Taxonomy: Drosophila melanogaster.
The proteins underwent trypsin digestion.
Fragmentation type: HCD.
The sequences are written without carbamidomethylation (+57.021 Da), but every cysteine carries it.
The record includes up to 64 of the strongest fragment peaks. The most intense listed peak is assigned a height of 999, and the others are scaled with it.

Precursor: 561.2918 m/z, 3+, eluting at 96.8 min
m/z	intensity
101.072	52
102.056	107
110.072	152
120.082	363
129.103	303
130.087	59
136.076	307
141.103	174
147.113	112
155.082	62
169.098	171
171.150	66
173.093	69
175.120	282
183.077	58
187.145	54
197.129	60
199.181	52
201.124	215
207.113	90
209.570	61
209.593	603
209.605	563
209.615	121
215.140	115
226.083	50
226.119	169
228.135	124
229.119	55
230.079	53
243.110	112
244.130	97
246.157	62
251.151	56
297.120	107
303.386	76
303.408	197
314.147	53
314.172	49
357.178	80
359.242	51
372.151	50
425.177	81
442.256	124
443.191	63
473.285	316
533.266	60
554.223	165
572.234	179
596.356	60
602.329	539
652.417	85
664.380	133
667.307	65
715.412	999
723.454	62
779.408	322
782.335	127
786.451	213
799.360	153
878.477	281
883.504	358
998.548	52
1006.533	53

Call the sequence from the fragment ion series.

In neutral form, the 3+ precursor at m/z 561.2918 has a mass of 1680.854 Da.

y ions in order from the C-terminus, measured from water plus a proton (19.018):
y1 175.120: +156.102 = R
y2 246.157: +71.037 = A
y3 359.242: +113.085 = L/I
y4 473.285: +114.043 = N
y5 602.329: +129.044 = E
y6 715.412: +113.083 = L/I
y7 786.451: +71.039 = A
y8 883.504: +97.053 = P
Last y -> MH+ (whole peptide): 798.36 = a gap that this step does not resolve

Start at 1.007 (a proton) and follow the b series from the N-terminus:
b? 443.191: +442.184 = a gap that this step does not resolve
b? 572.234: +129.043 = E
b? 799.360: +227.126 = a gap (could be A + R, or L/I + N, or Q + V, in either order)

Result: [442.184 Da]E[227.126 Da]PALENLAR, incomplete where a mass is shown. I and L are not distinguished.

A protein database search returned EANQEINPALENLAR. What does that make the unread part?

Gap 442.184 -> EANQ (442.181)
Gap 227.126 -> IN (227.127)
Total: 1680.843 Da calculated, 1680.854 Da from the precursor.

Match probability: 99%
Ions assigned: {"101.072": "imm Q", "102.056": "a1", "141.103": "PA-CO internal", "169.098": "PA internal", "173.093": "a2", "175.120": "y1", "183.077": "b2-H2O", "228.135": "IN internal", "243.110": "NQ internal", "246.157": "y2", "297.120": "b3-H2O", "314.147": "ANQ internal", "314.172": "ALE internal", "357.178": "EIN internal", "359.242": "y3", "372.151": "NQE internal", "425.177": "b4-H2O", "442.256": "y8++", "443.191": "b4", "473.285": "y4", "554.223": "b5-H2O", "572.234": "b5", "602.329": "y5", "667.307": "b6-H2O", "715.412": "y6", "782.335": "b7-NH3", "786.451": "y7", "799.360": "b7", "883.504": "y8"}